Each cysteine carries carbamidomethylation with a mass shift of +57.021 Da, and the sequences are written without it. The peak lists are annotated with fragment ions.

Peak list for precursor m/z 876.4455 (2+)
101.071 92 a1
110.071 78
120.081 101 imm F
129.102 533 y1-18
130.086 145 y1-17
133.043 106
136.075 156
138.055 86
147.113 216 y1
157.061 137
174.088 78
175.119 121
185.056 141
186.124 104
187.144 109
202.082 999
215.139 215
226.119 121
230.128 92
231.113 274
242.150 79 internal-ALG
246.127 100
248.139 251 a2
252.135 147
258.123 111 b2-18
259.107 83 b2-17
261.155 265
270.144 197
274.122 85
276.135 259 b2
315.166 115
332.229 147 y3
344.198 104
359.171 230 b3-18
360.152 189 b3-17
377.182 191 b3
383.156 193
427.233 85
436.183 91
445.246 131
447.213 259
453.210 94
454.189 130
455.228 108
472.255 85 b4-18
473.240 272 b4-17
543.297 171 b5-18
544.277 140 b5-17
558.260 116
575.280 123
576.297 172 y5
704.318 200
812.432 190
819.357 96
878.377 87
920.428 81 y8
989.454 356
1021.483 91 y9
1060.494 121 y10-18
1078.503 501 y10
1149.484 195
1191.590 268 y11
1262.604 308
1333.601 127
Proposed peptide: QFTLALGTTQDEN[Deamidated]GKK (99%)
Modified residues: deamidation on N13
Molecular formula: C75H122N20O28
Monoisotopic mass: 1750.8737 Da
Precursor mass error: +1.5 ppm
Backbone bonds with an ion: 9 of 15

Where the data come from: The sample was obtained from Homo sapiens. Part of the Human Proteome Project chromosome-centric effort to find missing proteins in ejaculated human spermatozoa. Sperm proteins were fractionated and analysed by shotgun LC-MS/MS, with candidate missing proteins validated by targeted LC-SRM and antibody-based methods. Conditions of this sample: material: ejaculated spermatozoa. Cleaved with trypsin. Note that fragmentation was by HCD.